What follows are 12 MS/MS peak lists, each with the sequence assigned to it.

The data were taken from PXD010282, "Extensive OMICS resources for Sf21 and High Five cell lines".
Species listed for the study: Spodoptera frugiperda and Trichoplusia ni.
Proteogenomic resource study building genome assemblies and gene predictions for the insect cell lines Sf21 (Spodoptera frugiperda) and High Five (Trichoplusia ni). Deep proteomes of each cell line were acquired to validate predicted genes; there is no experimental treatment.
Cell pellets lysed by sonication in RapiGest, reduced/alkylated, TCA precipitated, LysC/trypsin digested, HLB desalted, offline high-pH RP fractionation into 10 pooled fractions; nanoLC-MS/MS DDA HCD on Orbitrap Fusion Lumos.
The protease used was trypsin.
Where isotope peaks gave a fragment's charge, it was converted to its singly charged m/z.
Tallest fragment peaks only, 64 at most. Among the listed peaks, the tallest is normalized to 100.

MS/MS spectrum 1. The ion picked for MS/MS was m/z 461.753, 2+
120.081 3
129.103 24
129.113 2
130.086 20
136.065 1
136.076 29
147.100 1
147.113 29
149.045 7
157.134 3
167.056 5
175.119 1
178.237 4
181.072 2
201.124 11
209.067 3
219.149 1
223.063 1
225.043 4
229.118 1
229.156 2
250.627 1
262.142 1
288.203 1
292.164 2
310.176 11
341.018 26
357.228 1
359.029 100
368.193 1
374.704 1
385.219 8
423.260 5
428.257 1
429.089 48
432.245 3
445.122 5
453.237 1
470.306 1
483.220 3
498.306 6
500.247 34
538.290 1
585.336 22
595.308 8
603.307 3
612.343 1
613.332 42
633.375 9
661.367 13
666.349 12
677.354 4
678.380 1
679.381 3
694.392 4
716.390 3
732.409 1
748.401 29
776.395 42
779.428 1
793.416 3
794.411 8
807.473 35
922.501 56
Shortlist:
1. DIRDLYK (99%)
Calculated monoisotopic mass: 921.4920 Da; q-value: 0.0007; Order taken from the database: none
Ion assignments: y1-H2O 129.10, imm. R 129.11, y1-NH3 130.09, imm. Y 136.08, y1 147.11, a2 201.12, b2 229.12, b4(2+) 250.63, y2-H2O 292.16, y2 310.18, a3 357.23, b3-NH3 368.19, b3 385.22, y3 423.26, prec-NH3(2+) 453.24, b4-NH3 483.22, int. IRDL 498.31, b4 500.25, y4 538.29, a5 585.34, b5 613.33, y5 694.39, a6 748.40, b6 776.40, y6 807.47, prec 922.50

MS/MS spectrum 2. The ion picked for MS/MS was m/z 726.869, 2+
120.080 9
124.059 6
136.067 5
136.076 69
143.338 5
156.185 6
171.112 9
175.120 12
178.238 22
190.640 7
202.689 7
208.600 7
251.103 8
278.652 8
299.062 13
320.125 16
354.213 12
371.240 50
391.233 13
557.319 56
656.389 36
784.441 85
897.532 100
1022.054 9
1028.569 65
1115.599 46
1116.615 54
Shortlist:
1. SSYSMLQVWPVR (99%)
Calculated monoisotopic mass: 1451.7231 Da; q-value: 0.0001; Source protein: H(+)-transporting two-sector ATPase (LOC113496116, A0A7E5VRS4); Position in protein: 201-212; Protein's organism: Trichoplusia ni; Order taken from the database: S1-Y3, P10-V11
Ion assignments: imm. Y 136.08, y1 175.12, int. SY 251.10, b3-H2O 320.13, y3-NH3 354.21, y3 371.24, y4 557.32, y5 656.39, y6 784.44, y7 897.53, y8 1028.57, y9 1115.60

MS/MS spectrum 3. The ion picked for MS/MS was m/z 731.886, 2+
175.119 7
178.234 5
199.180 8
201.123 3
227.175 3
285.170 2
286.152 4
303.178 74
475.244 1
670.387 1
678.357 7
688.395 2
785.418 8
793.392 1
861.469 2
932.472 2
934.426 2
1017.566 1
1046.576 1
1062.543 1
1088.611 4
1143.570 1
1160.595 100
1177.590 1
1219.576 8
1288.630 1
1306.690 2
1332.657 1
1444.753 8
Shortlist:
1. LISAERDFIDQR (99%)
Calculated monoisotopic mass: 1461.7576 Da; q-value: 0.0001; Source protein: T-complex protein 1 subunit zeta (LOC113496326, A0A7E5VT10); Position in protein: 259-270; Protein's organism: Trichoplusia ni; Order taken from the database: S3-E5, I9-D10
Ion assignments: y1 175.12, a2 199.18, int. IS 201.12, b2 227.18, y2-NH3 286.15, y2 303.18, y7(2+) 475.24, b6 670.39, y5 678.36, b7 785.42, y6 793.39, b8 932.47, b10-NH3 1143.57, b10 1160.60, y10-NH3 1219.58, y11-NH3 1332.66

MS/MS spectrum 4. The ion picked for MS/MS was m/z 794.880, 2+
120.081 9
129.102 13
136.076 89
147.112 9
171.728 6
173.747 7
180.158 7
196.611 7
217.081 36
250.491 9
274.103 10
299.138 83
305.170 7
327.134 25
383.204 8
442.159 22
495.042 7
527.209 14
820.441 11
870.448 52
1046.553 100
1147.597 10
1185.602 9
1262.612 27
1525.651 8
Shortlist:
1. YYDTPEGQDIFLK (90%)
Calculated monoisotopic mass: 1587.7457 Da; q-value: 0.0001; Source protein: NADH dehydrogenase [ubiquinone] 1 alpha subcomplex subunit 11 (LOC113502313, A0A7E5WG09); Position in protein: 9-21; Protein's organism: Trichoplusia ni; Order taken from the database: P5-E6, G7-L12
Ion assignments: imm. F 120.08, y1-H2O 129.10, imm. Y 136.08, y1 147.11, int. DT 217.08, a2 299.14, b2 327.13, b3 442.16, int. PEGQD 527.21, y7 820.44, y9 1046.55, y10 1147.60, y11 1262.61

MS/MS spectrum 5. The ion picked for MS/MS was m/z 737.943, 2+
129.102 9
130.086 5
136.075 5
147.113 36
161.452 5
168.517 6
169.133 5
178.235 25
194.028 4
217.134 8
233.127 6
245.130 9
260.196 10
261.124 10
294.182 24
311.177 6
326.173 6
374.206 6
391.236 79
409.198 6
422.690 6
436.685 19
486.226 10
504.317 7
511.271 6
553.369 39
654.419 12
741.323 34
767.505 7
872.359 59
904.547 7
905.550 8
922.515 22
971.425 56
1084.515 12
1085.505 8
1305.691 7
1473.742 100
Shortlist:
1. VPNFLHLTPPVIK (99%)
Calculated monoisotopic mass: 1473.8708 Da; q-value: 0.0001; Source protein: 28S ribosomal protein S35, mitochondrial (LOC113508990, A0A7E5X5V2); Position in protein: 120-132; Protein's organism: Trichoplusia ni; Order taken from the database: V1-N3, F4-L5, P9-V11
Ion assignments: y1-H2O 129.10, y1-NH3 130.09, y1 147.11, a2 169.13, y2 260.20, int. PPV 294.18, b3 311.18, y5 553.37, y6 654.42, y7 767.51, y8 904.55, y8 M+1 905.55, b8 922.52

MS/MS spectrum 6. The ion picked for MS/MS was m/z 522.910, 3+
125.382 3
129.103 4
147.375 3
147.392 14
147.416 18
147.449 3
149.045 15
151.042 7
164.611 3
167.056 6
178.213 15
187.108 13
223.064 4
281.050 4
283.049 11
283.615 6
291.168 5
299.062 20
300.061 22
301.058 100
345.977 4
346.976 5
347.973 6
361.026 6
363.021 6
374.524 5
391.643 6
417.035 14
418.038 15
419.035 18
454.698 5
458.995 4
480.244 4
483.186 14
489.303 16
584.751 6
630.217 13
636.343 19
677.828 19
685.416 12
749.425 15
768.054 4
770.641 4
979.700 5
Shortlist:
1. HSEEM(+15.99)STIM(+15.99)LQTK (90%)
Calculated monoisotopic mass: 1565.7065 Da; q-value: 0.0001; Source protein: Protein lava lamp-like (LOC113508037, A0A7E5X0V2); Position in protein: 1202-1214; Protein's organism: Trichoplusia ni; Order taken from the database: H1-E4, S6-T7, L10-K13
Ion assignments: y1-H2O 129.10, b4 483.19, y4 489.30, b5 630.22, y5 636.34, y6 749.43

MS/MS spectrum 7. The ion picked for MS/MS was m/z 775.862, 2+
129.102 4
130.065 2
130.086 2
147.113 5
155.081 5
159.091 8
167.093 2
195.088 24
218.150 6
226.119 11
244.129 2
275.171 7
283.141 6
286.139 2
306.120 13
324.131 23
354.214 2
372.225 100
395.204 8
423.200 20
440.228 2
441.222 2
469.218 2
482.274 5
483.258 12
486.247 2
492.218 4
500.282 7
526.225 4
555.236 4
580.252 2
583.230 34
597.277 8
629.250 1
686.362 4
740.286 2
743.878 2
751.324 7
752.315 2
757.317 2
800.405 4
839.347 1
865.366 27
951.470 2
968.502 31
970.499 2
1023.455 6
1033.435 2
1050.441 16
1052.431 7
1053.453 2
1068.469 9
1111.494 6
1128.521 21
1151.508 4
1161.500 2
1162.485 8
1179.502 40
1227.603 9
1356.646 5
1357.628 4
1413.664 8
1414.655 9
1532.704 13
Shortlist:
1. HGEVC(+57.02)PANWQPGAK (99%)
Calculated monoisotopic mass: 1549.7096 Da; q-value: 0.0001; Source protein: thioredoxin-dependent peroxiredoxin (LOC113493007, A0A7E5VE60); Position in protein: 235-248; Protein's organism: Trichoplusia ni; Order taken from the database: P6-A7
Ion assignments: y1-H2O 129.10, y1-NH3 130.09, y1 147.11, int. PG 155.08, imm. W 159.09, a2 167.09, b2 195.09, y2 218.15, int. QP 226.12, y3 275.17, int. PAN 283.14, int. GEV 286.14, b3-H2O 306.12, b3 324.13, y4-H2O 354.21, y4 372.23, a4 395.20, b4 423.20, int. PANW 469.22, y5-NH3 483.26, y5 500.28, b9(2+) 526.23, a5 555.24, b5 583.23, int. PANWQ 597.28, y6 686.36, b7 751.32, y7 800.41, b8 865.37, y9-NH3 951.47, y9 968.50, b9-H2O 1033.44, y10-NH3 1111.49, y10 1128.52, a10 1151.51, b10-H2O 1161.50, b10-NH3 1162.49, b10 1179.50, y11 1227.60, y12 1356.65, y13 1413.66, y13 M+1 1414.66

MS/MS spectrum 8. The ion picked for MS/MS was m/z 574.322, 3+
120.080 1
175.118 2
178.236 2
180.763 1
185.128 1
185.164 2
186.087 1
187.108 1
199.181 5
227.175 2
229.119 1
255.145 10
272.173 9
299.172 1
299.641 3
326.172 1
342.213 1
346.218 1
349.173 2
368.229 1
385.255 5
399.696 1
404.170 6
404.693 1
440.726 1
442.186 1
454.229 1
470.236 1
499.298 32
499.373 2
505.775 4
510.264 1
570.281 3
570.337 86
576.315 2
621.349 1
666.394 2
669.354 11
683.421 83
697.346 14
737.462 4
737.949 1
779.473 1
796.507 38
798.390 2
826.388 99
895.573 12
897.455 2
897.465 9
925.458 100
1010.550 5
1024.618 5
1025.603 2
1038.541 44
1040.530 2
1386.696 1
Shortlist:
1. SC(+57.02)RPPVEVLLANLPR (99%)
Calculated monoisotopic mass: 1719.9454 Da; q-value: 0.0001; Source protein: Methionine synthase reductase (LOC113505823, A0A7E5WWD1); Position in protein: 217-231; Protein's organism: Trichoplusia ni; Order taken from the database: S1-R3
Ion assignments: y1 175.12, int. LA 185.13, int. AN 186.09, int. LL-CO 199.18, int. LL 227.18, int. VE 229.12, y2-NH3 255.15, y2 272.17, int. LAN 299.17, b5(2+) 299.64, int. PVE 326.17, y6(2+) 342.21, b6(2+) 349.17, y3-NH3 368.23, y3 385.26, b3 404.17, b7-H2O(2+) 404.69, b8-H2O(2+) 454.23, y4 499.30, y5 570.34, b10(2+) 576.32, y6-NH3 666.39, a6 669.35, y6 683.42, b6 697.35, y7-NH3 779.47, y7 796.51, a7 798.39, b7 826.39, y8 895.57, a8 897.47, b8 925.46, a9 1010.55, y9 1024.62, b9 1038.54

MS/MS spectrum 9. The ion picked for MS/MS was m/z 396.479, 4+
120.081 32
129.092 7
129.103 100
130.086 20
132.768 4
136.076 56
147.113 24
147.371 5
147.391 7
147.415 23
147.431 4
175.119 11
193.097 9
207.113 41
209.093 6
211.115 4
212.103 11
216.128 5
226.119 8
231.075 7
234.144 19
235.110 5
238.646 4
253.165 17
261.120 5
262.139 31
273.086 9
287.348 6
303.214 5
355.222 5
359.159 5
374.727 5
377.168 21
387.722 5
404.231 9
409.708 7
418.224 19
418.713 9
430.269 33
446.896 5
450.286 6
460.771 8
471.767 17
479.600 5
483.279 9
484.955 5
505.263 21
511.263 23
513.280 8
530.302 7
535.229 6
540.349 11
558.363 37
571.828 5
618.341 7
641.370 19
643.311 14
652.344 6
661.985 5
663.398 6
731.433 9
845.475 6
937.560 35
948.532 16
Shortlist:
1. IRENKPNLIKDDK (99%)
Calculated monoisotopic mass: 1581.8839 Da; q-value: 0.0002; Order taken from the database: I1-N4
Ion assignments: y1-H2O 129.10, y1-NH3 130.09, y1 147.11, b2-NH3 253.17, y2 262.14, y3-H2O 359.16, y3 377.17, b7-NH3(2+) 418.22, y8(2+) 471.77, b12(3+) 479.60, b8(2+) 483.28, y4 505.26, b4 513.28, y5 618.34, b5 641.37, y6 731.43, y7 845.48, b8-NH3 948.53

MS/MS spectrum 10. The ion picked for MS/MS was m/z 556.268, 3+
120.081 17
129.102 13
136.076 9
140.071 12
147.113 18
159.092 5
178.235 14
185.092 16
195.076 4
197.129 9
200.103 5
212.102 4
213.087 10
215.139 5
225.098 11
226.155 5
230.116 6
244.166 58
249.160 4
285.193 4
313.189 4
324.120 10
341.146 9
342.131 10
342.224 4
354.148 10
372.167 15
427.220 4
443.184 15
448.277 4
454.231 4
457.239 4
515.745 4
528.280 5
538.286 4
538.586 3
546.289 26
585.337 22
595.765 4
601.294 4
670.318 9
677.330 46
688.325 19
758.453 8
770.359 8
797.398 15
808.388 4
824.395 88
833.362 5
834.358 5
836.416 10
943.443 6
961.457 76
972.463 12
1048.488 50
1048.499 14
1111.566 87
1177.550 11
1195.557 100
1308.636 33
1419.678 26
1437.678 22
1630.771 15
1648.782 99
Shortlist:
1. QTEIFSHFMSNTPK (99%)
Calculated monoisotopic mass: 1665.7821 Da; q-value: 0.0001; Source protein: Chromatin-remodeling complex ATPase chain Iswi isoform X1 (LOC113508326, A0A7E5X3T9); Position in protein: 52-65; Protein's organism: Trichoplusia ni; Order taken from the database: Q1-T2, S10-T12
Ion assignments: imm. F 120.08, y1-H2O 129.10, y1 147.11, b2-H2O 212.10, b2-NH3 213.09, int. SH 225.10, y2-H2O 226.16, b2 230.12, y2 244.17, b3-H2O 341.15, b3-NH3 342.13, int. FSH 372.17, b4-H2O 454.23, y9-H2O(2+) 515.75, y5-H2O 528.28, y5 546.29, b10-H2O(2+) 595.77, b5-H2O 601.29, y6 677.33, b6-H2O 688.33, y7 824.40, y8-H2O 943.44, y8 961.46, b8-H2O 972.46, y9 1048.49, y10-H2O 1177.55, y10 1195.56, y11 1308.64, y12-H2O 1419.68, y12 1437.68

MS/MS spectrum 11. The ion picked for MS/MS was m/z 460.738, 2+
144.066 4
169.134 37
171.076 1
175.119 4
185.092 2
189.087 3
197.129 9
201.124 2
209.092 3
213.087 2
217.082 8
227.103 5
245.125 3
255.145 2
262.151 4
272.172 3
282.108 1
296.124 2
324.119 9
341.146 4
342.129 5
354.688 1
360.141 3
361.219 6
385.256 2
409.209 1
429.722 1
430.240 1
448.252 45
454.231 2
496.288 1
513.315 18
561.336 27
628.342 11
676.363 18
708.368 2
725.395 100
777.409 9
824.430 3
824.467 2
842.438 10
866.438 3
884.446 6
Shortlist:
1. (+42.01)-TTDISVSR (99%)
Calculated monoisotopic mass: 919.4611 Da; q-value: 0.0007; Order taken from the database: none
Ion assignments: b1 144.07, y1 175.12, b2-H2O 227.10, y2-NH3 245.13, y2 262.15, b3-H2O 342.13, b3 360.14, y3 361.22, y4-H2O 430.24, y4 448.25, y5 561.34, y6 676.36, y7 777.41

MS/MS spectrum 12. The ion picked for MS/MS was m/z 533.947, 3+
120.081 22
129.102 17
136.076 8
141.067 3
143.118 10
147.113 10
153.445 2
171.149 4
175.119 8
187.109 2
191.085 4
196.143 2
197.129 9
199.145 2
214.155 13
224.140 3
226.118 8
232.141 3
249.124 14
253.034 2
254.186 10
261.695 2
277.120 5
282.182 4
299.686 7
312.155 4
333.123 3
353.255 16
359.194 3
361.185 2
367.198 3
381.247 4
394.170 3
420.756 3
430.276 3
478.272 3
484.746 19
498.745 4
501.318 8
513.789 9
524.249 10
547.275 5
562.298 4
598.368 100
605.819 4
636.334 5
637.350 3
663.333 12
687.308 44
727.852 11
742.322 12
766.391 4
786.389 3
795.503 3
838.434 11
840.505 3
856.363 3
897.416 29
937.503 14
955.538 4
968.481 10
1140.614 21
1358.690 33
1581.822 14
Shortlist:
1. QLSMNADNKPAALAR (99%)
Calculated monoisotopic mass: 1598.8199 Da; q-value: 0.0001; Source protein: Integrator complex subunit 4 (LOC113492844, A0A7E5VDK8); Position in protein: 797-811; Protein's organism: Trichoplusia ni; Order taken from the database: Q1-L2, N8-K9, A12-A14
Ion assignments: y1 175.12, a2 214.16, b2-H2O 224.14, y6(2+) 299.69, b3-NH3 312.16, int. SMN 333.12, y8(2+) 420.76, y4 430.28, y9(2+) 478.27, y5 501.32, y10(2+) 513.79, y11-NH3(2+) 562.30, y6 598.37, y12(2+) 636.33, b7-H2O 742.32, y8 840.51, b8-H2O 856.36, y9 955.54, y11 1140.61, y13 1358.69